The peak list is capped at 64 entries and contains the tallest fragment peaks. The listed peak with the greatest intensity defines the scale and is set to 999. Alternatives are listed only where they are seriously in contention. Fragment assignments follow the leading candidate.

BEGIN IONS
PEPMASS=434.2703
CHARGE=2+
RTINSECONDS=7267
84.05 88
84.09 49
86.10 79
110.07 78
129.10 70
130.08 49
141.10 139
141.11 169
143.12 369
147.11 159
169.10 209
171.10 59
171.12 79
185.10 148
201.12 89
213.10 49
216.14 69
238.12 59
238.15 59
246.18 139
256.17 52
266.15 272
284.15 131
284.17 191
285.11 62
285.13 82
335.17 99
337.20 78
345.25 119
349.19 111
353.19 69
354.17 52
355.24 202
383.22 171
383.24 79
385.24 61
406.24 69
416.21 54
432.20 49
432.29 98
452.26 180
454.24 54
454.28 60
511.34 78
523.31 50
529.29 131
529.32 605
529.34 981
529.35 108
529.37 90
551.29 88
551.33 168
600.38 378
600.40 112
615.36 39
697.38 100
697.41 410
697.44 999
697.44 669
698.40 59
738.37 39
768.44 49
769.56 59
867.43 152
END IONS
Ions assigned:
- y1+ +K, 147.11
- y2+ +V, 246.18
- y3+ +V, 345.25
- y4+ +S, 432.29
- y5+ +P, 529.34
- y6+ +A, 600.38
- y7+ +P, 697.41
- y8+ +A, 768.44
- b2+ +VA, 171.12
- b6+, 523.31
- y1-H2O+, 129.10
- y1-NH3+, 130.08
- y5-H2O+, 511.34
- y5-H2O++, 256.17
- a2+, 143.12
- int. PAP, 266.15
- int. PSV, 284.17
- int. PAPS, 353.19
- int. PAPSV, 452.26
- int. PAPSVV, 551.33
ID: VAPAPSVVK - 99%
PTMs: none; Formula: C40H70N10O11; Theoretical neutral mass: 866.5226 Da; Error: +4.0 ppm; Intensity explained: 40%; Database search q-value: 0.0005; Measured neutral mass: 866.526 Da; Order not shown by the fragments: none

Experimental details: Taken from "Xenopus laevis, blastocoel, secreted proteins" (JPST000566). Sampled organism(s): Xenopus laevis. Digestion of the proteins employed trypsin.